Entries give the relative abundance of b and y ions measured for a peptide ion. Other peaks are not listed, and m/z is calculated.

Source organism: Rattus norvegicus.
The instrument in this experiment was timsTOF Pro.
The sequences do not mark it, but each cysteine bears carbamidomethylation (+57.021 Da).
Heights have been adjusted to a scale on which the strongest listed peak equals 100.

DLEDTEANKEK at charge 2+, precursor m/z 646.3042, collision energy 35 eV
358.1609 [87%] [b3]
404.2504 [70%] [y3]
518.2933 [24%] [y4]
574.2355 [90%] [b5]
589.3304 [78%] [y5]
703.2781 [55%] [b6]
718.3730 [79%] [y6]
774.3152 [76%] [b7]
819.4207 [60%] [y7]
934.4476 [48%] [y8]
1063.4902 [100%] [y9]
1145.4957 [50%] [b10]

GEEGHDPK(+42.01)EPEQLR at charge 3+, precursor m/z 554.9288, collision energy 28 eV
288.2030 [17%] [y2]
321.6821 [33%] [y5 2+]
416.2616 [24%] [y3]
446.6934 [55%] [b8 2+]
471.2562 [22%] [y7 2+]
510.1943 [22%] [b5]
511.2147 [18%] [b9 2+]
519.7825 [31%] [y8 2+]
545.3042 [40%] [y4]
625.2213 [35%] [b6]
642.3569 [100%] [y5]
645.8255 [35%] [y10 2+]
722.2740 [22%] [b7]
738.8575 [40%] [y12 2+]
771.3995 [43%] [y6]
803.3788 [23%] [y13 2+]
892.3795 [22%] [b8]
941.5051 [18%] [y7]
1021.4221 [26%] [b9]
1038.5579 [3%] [y8]

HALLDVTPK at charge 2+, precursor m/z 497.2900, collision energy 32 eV
209.1033 [50%] [b2]
322.1874 [81%] [b3]
435.2714 [63%] [b4]
550.2984 [49%] [b5]
559.3086 [34%] [y5]
649.3668 [100%] [b6]
672.3926 [48%] [y6]
750.4145 [77%] [b7]
785.4767 [55%] [y7]
856.5139 [51%] [y8]

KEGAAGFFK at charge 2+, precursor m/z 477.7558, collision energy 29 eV
441.2496 [100%] [y3]
498.2711 [88%] [y4]
514.2620 [53%] [b6]
569.3082 [61%] [y5]
661.3304 [9%] [b7]
697.3668 [94%] [y7]
808.3988 [73%] [b8]
826.4094 [92%] [y8]

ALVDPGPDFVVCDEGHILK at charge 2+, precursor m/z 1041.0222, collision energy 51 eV
284.1969 [50%] [b3]
399.2238 [67%] [b4]
553.2980 [37%] [b6]
567.3613 [46%] [y5]
650.3508 [27%] [b7]
912.4462 [100%] [b9]
1070.5299 [32%] [y9]
1110.5830 [27%] [b11]

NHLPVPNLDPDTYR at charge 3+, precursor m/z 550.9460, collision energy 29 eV
252.1091 [45%] [b2]
326.1585 [48%] [y5 2+]
338.1823 [18%] [y2]
365.1932 [50%] [b3]
439.2299 [13%] [y3]
440.2140 [24%] [y7 2+]
462.2459 [8%] [b4]
545.7618 [28%] [y9 2+]
554.2569 [49%] [y4]
561.3143 [69%] [b5]
651.3097 [100%] [y5]
766.3366 [12%] [y6]
772.4100 [42%] [b7]
879.4207 [24%] [y7]
993.4636 [9%] [y8]
1000.5211 [9%] [b9]
1090.5164 [17%] [y9]

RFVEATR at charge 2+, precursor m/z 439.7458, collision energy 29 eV
347.2037 [36%] [y3]
403.2452 [46%] [b3]
476.2463 [26%] [y4]
532.2878 [46%] [b4]
575.3148 [100%] [y5]
603.3250 [79%] [b5]
704.3726 [39%] [b6]
722.3832 [73%] [y6]

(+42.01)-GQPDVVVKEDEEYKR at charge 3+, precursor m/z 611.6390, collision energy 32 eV
228.0979 [1%] [b2]
298.1635 [3%] [y4 2+]
303.2139 [1%] [y2]
362.6848 [3%] [y5 2+]
420.1983 [2%] [y6 2+]
466.2773 [2%] [y3]
484.7196 [2%] [y7 2+]
548.7671 [5%] [y8 2+]
595.3198 [2%] [y4]
598.3013 [5%] [y9 2+]
647.8355 [6%] [y10 2+]
684.3199 [1%] [b12 2+]
697.3698 [8%] [y11 2+]
724.3624 [6%] [y5]
754.8832 [8%] [y12 2+]
803.4096 [100%] [y13 2+]
839.3893 [5%] [y6]
968.4319 [6%] [y7]
1096.5270 [4%] [y8]
1109.5474 [1%] [b10]
1195.5953 [5%] [y9]
1294.6637 [1%] [y10]
1367.6326 [1%] [b12]
1393.7322 [1%] [y11]

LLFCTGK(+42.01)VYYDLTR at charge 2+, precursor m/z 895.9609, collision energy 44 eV
227.1754 [54%] [b2]
276.1666 [53%] [y2]
374.2438 [90%] [b3]
389.2507 [80%] [y3]
504.2776 [67%] [y4]
534.2745 [35%] [b4]
635.3221 [29%] [b5]
667.3409 [36%] [y5]
692.3436 [6%] [b6]
830.4043 [85%] [y6]
862.4492 [44%] [b7]
929.4727 [100%] [y7]
961.5176 [41%] [b8]
1099.5782 [18%] [y8]
1156.5997 [36%] [y9]
1257.6473 [27%] [y10]
1417.6780 [60%] [y11]
1515.7552 [31%] [b12]
1564.7465 [27%] [y12]

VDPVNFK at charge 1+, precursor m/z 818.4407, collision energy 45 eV
294.1812 [52%] [y2]
408.2242 [28%] [y3]
507.2926 [26%] [y4]
525.2667 [16%] [b5]
604.3453 [100%] [y5]
672.3351 [11%] [b6]
719.3723 [58%] [y6]

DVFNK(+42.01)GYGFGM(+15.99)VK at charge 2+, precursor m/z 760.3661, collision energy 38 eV
215.1026 [12%] [b2]
246.1812 [17%] [y2]
362.1711 [24%] [b3]
393.2166 [21%] [y3]
450.2381 [31%] [y4]
476.2140 [15%] [b4]
597.3065 [24%] [y5]
646.3195 [58%] [b5]
654.3279 [69%] [y6]
703.3409 [14%] [b6]
817.3913 [34%] [y7]
866.4043 [17%] [b7]
874.4128 [100%] [y8]
923.4258 [16%] [b8]
1044.5183 [14%] [y9]
1127.5156 [17%] [b10]
1158.5612 [35%] [y10]
1274.5510 [6%] [b11]
1305.6296 [13%] [y11]
1373.6195 [7%] [b12]

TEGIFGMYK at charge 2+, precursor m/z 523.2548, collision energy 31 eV
231.0975 [58%] [b2]
288.1190 [29%] [b3]
310.1761 [25%] [y2]
498.2381 [27%] [y4]
645.3065 [100%] [y5]
758.3906 [37%] [y6]
815.4120 [33%] [y7]
944.4546 [17%] [y8]